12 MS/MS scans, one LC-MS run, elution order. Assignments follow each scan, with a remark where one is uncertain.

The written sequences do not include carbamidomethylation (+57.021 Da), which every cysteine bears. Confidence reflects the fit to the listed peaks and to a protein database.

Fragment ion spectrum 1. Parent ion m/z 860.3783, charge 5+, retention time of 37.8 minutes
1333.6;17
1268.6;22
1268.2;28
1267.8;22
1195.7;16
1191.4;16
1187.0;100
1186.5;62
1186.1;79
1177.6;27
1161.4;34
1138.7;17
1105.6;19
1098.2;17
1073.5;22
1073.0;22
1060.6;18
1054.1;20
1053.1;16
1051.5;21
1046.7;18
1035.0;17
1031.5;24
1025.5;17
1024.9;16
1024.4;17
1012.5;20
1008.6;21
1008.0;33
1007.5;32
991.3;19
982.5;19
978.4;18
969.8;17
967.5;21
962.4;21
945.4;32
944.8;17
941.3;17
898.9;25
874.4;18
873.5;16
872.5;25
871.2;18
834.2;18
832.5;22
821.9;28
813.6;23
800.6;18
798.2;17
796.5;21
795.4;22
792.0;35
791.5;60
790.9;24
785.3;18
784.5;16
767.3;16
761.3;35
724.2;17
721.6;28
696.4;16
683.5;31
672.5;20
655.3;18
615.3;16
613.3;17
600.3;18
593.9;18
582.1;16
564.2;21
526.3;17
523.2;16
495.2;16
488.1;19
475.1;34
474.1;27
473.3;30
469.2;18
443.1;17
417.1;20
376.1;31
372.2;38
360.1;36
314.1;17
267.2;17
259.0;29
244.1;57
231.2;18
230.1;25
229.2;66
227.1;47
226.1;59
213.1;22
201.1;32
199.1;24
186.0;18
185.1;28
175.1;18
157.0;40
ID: ALEETEEDNEEDPMMYPEMELESDKENKEQSQPKPK at M+1
Probability correct: 0.85
Molecular formula: C178H278N44O73S3; Calculated mass: 4295.8556 Da; Organism: Homo sapiens
What each peak is: 157.0 [a2+], 185.1 [b2+], 226.1 [y2-H2O+], 244.1 [y2+], 314.1 [b3+], 372.2 [y3+], 443.1 [b4+], 469.2 [y4+], 526.3 [b5-H2O+], 655.3 [b6-H2O+], 791.5 [y20+++], 941.3 [y8+], 1007.5 [y17++], 1031.5 [b9+], 1073.0 [y18++], 1186.1 [y20++], 1267.8 [y21++]

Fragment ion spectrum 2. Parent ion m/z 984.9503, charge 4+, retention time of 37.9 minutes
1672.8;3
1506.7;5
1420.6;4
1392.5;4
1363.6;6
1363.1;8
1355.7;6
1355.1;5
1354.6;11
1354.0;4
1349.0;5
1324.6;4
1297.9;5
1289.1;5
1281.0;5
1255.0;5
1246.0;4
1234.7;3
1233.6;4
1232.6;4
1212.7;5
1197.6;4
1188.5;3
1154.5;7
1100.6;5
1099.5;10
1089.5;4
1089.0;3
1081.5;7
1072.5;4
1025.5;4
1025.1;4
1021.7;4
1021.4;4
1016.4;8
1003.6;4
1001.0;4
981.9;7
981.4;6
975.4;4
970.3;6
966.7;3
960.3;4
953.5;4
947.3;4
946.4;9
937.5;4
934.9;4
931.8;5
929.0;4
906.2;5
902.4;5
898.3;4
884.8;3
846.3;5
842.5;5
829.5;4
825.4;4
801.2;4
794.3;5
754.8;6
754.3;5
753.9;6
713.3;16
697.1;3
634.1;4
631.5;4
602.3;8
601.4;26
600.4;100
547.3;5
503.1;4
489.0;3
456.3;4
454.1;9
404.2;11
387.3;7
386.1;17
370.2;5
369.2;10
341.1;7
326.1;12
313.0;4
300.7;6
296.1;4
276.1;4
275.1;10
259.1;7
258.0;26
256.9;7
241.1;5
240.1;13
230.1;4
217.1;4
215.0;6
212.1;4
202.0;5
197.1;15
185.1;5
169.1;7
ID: LKN[+0.9840]GFPHPEPDCNPSEAASEESNSEIEQEIPVEQK
Probability correct: 0.40
Alternatives: LKNGFPHPEPDCN[+0.9840]PSEAASEESNSEIEQEIPVEQK - 0.20; LKNGFPHPEPDCNPSEAASEESN[+0.9840]SEIEQEIPVEQK - 0.15; LKNGFPHPEPDCNPSEAASEESNSEIEQEIPVEQK at M+1 - 0.10
Organism: Homo sapiens
What each peak is under the best match: 258.0 [y2-NH3+], 275.1 [y2+], 386.1 [y3-H2O+ or a4+], 404.2 [y3+], 503.1 [y4+], 600.4 [y5+], 601.4 [y5+ isotope], 713.3 [y6+], 825.4 [y7-NH3+], 842.5 [y7+], 946.4 [b17++], 981.9 [b18++], 1021.4 [b9+], 1025.5 [b19++], 1099.5 [y9+], 1100.6 [y9+ isotope], 1154.5 [b21++], 1212.7 [y10+], 1233.6 [b11+], 1234.7 [b11+ isotope], 1255.0 [b23++], 1363.1 [b25++]

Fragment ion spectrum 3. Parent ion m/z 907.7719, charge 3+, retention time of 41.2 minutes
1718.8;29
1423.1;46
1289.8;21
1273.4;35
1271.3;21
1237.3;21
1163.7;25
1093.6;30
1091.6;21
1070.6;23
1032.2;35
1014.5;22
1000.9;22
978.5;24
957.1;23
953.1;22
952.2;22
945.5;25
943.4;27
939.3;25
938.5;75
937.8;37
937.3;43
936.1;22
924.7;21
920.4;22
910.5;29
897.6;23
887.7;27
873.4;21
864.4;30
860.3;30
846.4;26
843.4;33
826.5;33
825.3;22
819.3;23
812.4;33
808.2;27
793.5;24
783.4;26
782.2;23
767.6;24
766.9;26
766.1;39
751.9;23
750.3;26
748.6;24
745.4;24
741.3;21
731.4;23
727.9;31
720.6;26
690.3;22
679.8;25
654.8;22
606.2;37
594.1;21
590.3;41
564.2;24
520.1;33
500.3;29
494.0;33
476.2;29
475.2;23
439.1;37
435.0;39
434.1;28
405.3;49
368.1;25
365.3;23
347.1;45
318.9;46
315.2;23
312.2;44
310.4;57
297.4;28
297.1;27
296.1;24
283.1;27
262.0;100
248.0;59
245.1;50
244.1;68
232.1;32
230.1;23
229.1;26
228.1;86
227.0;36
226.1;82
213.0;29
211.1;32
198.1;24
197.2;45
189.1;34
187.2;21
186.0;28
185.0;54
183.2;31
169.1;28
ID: STPLTHDGQPKEMPQAPVLISCADQ at M+1
Probability correct: 0.90
Molecular formula: C115H186N32O40S2; Calculated mass: 2719.2946 Da; Organism: Homo sapiens
What each peak is: 189.1 [b2+], 262.0 [y2+], 315.2 [y3-H2O+], 405.3 [b8++], 475.2 [y4-H2O+ or b13+++], 500.3 [b5+], 606.2 [b17+++], 741.3 [y20+++], 860.3 [b16++], 1014.5 [b19++], 1718.8 [b16+]

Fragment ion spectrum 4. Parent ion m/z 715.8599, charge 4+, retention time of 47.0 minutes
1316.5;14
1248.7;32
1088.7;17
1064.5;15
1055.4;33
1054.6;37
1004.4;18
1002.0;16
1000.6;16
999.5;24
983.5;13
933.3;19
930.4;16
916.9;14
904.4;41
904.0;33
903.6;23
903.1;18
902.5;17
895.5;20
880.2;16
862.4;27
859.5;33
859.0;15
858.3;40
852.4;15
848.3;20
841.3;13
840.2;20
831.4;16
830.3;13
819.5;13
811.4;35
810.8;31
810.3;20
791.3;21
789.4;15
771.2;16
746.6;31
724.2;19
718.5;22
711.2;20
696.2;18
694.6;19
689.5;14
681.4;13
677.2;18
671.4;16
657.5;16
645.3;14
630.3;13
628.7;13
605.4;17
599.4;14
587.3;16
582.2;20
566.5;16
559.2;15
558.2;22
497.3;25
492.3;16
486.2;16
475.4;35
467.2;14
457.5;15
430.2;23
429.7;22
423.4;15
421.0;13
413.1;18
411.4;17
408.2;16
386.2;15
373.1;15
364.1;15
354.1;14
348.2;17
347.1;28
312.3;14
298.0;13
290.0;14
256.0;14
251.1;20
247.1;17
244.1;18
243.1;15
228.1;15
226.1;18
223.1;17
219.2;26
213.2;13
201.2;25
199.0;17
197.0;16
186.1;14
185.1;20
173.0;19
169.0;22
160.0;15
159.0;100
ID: FVIHCNSPVWGADKCEELLEKTVK at M+1
Probability correct: 0.99
Molecular formula: C127H199N33O38S2; Calculated mass: 2858.4095 Da; Organism: Homo sapiens
What each peak is: 159.0 [Imm-W], 219.2 [a2+], 247.1 [b2+], 347.1 [y3+], 386.2 [b6++], 429.7 [b7++], 475.4 [y4+], 497.3 [b4+], 711.2 [p-H2O++++], 746.6 [y12++], 810.8 [y14++], 858.3 [b7+], 903.6 [y15++], 1054.6 [b9+], 1088.7 [y9+], 1248.7 [y10+]

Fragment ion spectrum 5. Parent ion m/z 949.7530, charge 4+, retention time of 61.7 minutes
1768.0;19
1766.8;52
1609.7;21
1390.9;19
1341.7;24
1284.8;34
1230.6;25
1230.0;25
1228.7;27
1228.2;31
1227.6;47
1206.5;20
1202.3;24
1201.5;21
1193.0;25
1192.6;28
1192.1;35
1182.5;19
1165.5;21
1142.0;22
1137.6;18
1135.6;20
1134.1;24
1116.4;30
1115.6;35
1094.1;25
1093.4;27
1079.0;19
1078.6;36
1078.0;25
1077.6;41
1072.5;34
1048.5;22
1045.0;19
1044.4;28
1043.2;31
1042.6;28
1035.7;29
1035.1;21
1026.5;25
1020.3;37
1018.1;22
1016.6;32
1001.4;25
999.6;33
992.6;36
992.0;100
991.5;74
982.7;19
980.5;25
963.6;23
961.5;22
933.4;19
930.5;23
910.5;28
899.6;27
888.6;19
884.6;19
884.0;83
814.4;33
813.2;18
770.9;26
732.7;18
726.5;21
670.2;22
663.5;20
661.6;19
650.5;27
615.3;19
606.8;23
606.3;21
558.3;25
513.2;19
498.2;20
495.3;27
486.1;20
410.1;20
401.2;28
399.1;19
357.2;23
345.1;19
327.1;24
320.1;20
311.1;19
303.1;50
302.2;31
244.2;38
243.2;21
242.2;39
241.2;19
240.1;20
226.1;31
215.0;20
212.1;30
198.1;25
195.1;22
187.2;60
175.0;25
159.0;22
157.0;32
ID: IKQGSPNGYAVLLATQATPSGLGTEGMPTVEPGLQRR at M+1
Probability correct: 0.90
Molecular formula: C164H272N48O53S; Calculated mass: 3793.9785 Da; Organism: Homo sapiens
What each peak is: 157.0 [y1-H2O+], 175.0 [y1+], 242.2 [b2+], 410.1 [b4-NH3+], 558.3 [b11++], 661.6 [y19+++], 726.5 [y6+], 814.4 [y15++], 982.7 [y19-H2O++], 991.5 [y19++], 999.6 [b20++], 1016.6 [b10+], 1077.6 [y21++], 1115.6 [b11+], 1116.4 [b11+ isotope], 1135.6 [y10-NH3+], 1142.0 [y22++], 1192.1 [y23++], 1227.6 [y24++], 1341.7 [b13+], 1609.7 [y15-H2O+]

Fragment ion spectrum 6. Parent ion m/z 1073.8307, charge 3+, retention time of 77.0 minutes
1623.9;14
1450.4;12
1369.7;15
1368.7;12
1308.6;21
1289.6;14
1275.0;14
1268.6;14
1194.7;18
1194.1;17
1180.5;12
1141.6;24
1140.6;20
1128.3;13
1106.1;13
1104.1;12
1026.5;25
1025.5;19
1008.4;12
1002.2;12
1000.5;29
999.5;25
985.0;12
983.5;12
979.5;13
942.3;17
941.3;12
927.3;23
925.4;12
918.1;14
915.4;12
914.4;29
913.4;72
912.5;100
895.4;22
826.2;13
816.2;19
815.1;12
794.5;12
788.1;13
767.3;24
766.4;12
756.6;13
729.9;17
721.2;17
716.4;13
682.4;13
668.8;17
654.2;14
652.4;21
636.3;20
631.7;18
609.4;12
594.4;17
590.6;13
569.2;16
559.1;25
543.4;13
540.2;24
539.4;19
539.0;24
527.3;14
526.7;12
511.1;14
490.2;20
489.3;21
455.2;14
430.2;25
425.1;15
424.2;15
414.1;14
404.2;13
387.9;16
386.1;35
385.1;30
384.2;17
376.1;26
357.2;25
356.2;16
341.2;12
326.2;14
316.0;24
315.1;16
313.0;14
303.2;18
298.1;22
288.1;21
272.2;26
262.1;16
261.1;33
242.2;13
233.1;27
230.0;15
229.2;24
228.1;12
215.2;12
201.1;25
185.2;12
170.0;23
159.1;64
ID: WKDLPYDQCTWEIDDIDIPYYDNLK at M+1
Probability correct: 0.98
Molecular formula: C148H208N32O47S; Calculated mass: 3217.4590 Da; Organism: Homo sapiens
What each peak is: 159.1 [Imm-W], 242.2 [y2-H2O+], 272.2 [b4++], 315.1 [b2+], 356.2 [y3-H2O+], 357.2 [y3-NH3+], 430.2 [b3+], 489.3 [y4+], 543.4 [b4+], 652.4 [y5+], 895.4 [y7-NH3+], 912.5 [y7+], 913.4 [y7+ isotope], 983.5 [b15++], 1025.5 [y8+], 1140.6 [y9+], 1368.7 [y11+]

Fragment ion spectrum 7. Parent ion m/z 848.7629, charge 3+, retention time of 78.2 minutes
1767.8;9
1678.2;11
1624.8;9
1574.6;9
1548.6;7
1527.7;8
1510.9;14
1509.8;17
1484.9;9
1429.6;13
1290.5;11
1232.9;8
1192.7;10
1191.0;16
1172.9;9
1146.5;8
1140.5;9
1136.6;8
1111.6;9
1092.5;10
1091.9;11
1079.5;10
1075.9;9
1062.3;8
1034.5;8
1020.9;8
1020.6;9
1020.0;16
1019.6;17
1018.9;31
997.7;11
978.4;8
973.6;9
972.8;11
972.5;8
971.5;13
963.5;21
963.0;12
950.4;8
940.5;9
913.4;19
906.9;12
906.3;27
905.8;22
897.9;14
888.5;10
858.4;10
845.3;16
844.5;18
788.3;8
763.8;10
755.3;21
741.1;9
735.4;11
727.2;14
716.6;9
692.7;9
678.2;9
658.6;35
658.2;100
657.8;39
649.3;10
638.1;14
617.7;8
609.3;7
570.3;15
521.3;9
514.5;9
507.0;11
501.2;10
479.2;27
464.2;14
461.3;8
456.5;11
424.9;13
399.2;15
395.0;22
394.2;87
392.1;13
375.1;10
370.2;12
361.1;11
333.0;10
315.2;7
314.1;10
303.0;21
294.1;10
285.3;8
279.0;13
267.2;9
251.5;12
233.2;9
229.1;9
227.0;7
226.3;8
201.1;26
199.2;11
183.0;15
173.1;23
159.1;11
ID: YDDILINGLPDWRQPVFYYR at M+1
Probability correct: 0.60
Alternatives: YDDILIN[+0.9840]GLPDWRQPVFYYR - 0.40
Organism: Homo sapiens
What each peak is under the best match: 159.1 [Imm-W], 279.0 [b2+], 394.2 [b3+], 395.0 [b3+ isotope], 479.2 [a4+], 501.2 [y3+], 507.0 [b4+], 658.2 [y9++], 763.8 [y11++], 844.5 [y6+], 906.3 [y14++], 1018.9 [y16++], 1075.9 [y17++], 1111.6 [y8-NH3+], 1191.0 [y19++], 1429.6 [y10+]

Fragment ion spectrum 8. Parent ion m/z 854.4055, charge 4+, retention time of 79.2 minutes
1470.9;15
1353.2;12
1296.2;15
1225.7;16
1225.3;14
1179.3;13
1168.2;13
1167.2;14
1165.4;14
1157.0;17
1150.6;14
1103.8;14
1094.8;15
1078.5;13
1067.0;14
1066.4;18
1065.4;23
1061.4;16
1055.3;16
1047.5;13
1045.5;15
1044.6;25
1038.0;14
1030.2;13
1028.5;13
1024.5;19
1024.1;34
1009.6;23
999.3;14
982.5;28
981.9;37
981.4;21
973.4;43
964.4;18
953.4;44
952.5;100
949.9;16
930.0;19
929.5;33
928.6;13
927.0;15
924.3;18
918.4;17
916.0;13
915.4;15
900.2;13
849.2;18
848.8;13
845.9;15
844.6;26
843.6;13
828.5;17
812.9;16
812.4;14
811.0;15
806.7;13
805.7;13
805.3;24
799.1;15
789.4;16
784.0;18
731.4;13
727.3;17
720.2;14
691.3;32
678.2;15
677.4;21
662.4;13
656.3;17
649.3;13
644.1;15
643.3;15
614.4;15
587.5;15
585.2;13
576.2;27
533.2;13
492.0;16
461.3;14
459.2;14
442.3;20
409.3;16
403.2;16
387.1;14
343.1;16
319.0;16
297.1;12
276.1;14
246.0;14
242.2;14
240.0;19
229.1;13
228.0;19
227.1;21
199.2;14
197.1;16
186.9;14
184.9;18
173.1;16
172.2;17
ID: KLTMEQIAEKINAGFGDDLNCIFNDDNAEK at M+1
Probability correct: 0.98
Molecular formula: C145H229N39O52S2; Calculated mass: 3412.5915 Da; Organism: Homo sapiens
What each peak is: 172.2 [b3++], 242.2 [b2+], 276.1 [y2+], 343.1 [b3+], 461.3 [y4+], 576.2 [y5+], 691.3 [y6+], 731.4 [b6+], 805.3 [y7+], 844.6 [b7+], 924.3 [b17++], 952.5 [y8+], 953.4 [y8+ isotope], 981.9 [b18++], 1038.0 [b19++], 1044.6 [b9+], 1045.5 [b9+ isotope], 1065.4 [y9+], 1066.4 [y9+ isotope], 1225.7 [y10+], 1470.9 [b13+ or y26++]

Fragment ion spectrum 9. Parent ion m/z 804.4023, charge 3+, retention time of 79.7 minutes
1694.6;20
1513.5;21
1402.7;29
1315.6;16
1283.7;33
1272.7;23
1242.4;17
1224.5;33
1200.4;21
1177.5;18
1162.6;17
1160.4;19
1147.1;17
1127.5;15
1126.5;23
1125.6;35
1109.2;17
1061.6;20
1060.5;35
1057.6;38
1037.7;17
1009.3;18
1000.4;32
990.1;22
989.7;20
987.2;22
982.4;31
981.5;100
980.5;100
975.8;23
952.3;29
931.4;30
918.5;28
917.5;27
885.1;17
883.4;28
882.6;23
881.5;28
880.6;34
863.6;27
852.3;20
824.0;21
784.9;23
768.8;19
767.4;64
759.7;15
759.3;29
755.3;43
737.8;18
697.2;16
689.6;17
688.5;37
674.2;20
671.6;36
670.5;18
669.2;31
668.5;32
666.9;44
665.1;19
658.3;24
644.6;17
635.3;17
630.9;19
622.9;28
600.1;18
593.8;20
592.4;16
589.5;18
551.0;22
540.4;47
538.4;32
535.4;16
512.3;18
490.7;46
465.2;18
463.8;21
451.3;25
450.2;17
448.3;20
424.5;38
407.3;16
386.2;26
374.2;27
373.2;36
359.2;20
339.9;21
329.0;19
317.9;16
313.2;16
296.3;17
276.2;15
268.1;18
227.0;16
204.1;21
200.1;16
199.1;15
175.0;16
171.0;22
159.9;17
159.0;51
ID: RATPIEVLCENFPEMATYLR at M+1
Probability correct: 0.99
Molecular formula: C106H168N28O32S2; Calculated mass: 2409.1821 Da; Organism: Homo sapiens
What each peak is: 175.0 [y1+], 451.3 [y3+], 490.7 [y8++], 535.4 [y4-NH3+], 668.5 [b6+], 767.4 [b7+], 880.6 [b8+], 883.4 [y7+], 980.5 [y8+], 1283.7 [b11+]

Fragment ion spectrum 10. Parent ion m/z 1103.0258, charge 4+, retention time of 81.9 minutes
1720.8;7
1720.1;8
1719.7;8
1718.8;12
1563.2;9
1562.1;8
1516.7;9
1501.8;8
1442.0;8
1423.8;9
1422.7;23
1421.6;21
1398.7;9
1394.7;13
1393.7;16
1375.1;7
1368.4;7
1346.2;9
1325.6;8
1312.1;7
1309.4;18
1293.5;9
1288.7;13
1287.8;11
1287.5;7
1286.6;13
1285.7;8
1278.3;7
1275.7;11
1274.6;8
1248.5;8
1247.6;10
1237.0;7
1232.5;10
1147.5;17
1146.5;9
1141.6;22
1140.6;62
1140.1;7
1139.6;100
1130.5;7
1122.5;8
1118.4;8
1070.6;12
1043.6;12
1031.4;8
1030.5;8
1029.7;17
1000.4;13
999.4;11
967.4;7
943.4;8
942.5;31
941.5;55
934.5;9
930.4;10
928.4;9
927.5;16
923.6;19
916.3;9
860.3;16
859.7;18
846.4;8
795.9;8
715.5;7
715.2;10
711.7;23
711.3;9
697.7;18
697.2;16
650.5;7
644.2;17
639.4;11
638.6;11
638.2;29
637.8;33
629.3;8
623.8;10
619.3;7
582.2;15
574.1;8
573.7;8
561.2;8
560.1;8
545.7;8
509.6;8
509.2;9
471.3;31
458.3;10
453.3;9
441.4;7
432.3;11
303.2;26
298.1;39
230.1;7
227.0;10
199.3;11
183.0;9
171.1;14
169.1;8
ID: DSYQRHETEQFPAEPLELAKDYVCSQFPTPEAVLEGAR at M+1
Probability correct: 0.85
Molecular formula: C194H291N51O65S; Calculated mass: 4407.0754 Da; Organism: Homo sapiens
What each peak is: 303.2 [y3+], 432.3 [y4+], 471.3 [y9++], 509.2 [b8++], 573.7 [b9++], 637.8 [b10++], 644.2 [y6+ or y12++], 650.5 [b5+], 711.7 [b11++], 715.5 [y7+], 916.3 [b7+], 941.5 [y9+], 942.5 [y9+ isotope], 999.4 [b8-H2O+], 1000.4 [b8-NH3+], 1029.7 [b17++], 1118.4 [a9+], 1122.5 [y11-NH3+], 1139.6 [y11+], 1146.5 [b9+], 1274.6 [b10+], 1286.6 [y12+], 1287.5 [y12+ isotope], 1421.6 [b11+], 1501.8 [y14+], 1718.8 [b14+], 1719.7 [b14+ isotope]

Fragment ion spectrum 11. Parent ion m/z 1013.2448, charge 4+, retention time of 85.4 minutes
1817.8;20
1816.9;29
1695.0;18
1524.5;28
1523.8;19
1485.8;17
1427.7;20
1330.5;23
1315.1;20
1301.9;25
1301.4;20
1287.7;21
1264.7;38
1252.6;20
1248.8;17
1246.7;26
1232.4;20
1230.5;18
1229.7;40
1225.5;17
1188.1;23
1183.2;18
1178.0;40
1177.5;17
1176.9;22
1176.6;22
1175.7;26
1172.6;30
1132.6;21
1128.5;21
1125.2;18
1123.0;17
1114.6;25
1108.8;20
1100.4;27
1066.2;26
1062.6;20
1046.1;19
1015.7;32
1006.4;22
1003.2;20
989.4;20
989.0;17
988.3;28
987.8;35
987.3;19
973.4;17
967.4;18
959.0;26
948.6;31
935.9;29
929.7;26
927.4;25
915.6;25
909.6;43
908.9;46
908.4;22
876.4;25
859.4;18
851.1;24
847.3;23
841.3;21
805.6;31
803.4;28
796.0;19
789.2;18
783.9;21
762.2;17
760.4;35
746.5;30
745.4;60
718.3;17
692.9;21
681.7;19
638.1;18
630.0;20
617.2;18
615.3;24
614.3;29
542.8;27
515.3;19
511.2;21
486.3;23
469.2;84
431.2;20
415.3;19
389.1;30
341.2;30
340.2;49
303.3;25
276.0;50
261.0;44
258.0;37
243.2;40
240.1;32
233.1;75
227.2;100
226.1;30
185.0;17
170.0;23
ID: MEPEN[+0.9840]KYLPELMAEKDSLDPSFTHAMQLLTAEIEK
Probability correct: 0.45
Alternatives: MEPENKYLPELMAEKDSLDPSFTHAMQLLTAEIEK at M+1 - 0.25; MEPENKYLPELMAEKDSLDPSFTHAMQ[+0.9840]LLTAEIEK - 0.20
Organism: Homo sapiens
What each peak is under the best match: 233.1 [a2+], 261.0 [b2+], 276.0 [y2+], 389.1 [y3+], 469.2 [b4-H2O+], 803.4 [y7+], 908.4 [y16++], 988.3 [b8-H2O+], 1006.4 [b8+], 1015.7 [y27+++], 1066.2 [y19++], 1175.7 [y10+], 1176.6 [y10+ isotope], 1232.4 [b10+], 1246.7 [y11+], 1252.6 [y22++], 1287.7 [y23++]

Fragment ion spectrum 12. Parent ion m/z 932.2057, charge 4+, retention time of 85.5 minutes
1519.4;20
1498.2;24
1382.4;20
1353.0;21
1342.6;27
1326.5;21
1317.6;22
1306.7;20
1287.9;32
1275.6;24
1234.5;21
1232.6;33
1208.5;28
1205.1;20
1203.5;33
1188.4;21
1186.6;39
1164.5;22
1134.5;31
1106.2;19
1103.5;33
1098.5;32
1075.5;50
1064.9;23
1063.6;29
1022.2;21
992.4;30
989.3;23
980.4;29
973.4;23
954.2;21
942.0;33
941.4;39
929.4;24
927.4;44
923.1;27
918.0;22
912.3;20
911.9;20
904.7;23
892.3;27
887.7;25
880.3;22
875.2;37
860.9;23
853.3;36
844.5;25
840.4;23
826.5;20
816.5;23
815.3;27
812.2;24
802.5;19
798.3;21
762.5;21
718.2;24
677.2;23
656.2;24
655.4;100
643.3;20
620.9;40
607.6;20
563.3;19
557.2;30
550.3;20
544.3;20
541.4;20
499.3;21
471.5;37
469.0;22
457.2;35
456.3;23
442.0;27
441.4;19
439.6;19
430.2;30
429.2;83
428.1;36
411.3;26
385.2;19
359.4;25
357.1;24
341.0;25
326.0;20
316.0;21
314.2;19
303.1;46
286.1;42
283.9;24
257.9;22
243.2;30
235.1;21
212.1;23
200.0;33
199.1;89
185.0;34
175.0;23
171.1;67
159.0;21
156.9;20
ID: VVGELGDIYDDQGHIHLNIEADFVIFCPEPGQK at M+1
Probability correct: 0.85
Molecular formula: C167H250N42O53S; Calculated mass: 3723.7879 Da; Organism: Homo sapiens
What each peak is: 171.1 [a2+], 199.1 [b2+], 314.2 [y3-H2O+], 385.2 [b4+], 411.3 [y4-H2O+], 429.2 [y4+], 430.2 [y4+ isotope], 655.4 [y6+], 656.2 [y6+ isotope], 798.3 [y7-NH3+], 815.3 [y7+], 875.2 [b16++], 989.3 [y17++], 1075.5 [y9+], 1382.4 [b25++]

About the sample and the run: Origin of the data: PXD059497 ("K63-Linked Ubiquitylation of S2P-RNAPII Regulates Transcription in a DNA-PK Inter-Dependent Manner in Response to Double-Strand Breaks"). This one is from Homo sapiens. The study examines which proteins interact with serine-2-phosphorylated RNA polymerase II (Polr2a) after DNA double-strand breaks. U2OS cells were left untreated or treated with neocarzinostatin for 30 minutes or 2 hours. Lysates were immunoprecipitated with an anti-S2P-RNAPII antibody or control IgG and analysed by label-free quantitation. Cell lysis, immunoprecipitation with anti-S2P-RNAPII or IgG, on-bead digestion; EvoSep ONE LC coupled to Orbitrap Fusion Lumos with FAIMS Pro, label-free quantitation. Conditions of this sample: strain: U2OS; material: cell lysate immunoprecipitate; treatment: neocarzinostatin; time: 2 h; antibody: S2P-RNAPII; extract: immunoprecipitation, on-bead digestion. The protease here was trypsin. MS instrument: Orbitrap Fusion Lumos | fragmentation: HCD. Low-resolution MS/MS; allow 0.5 m/z on fragment masses.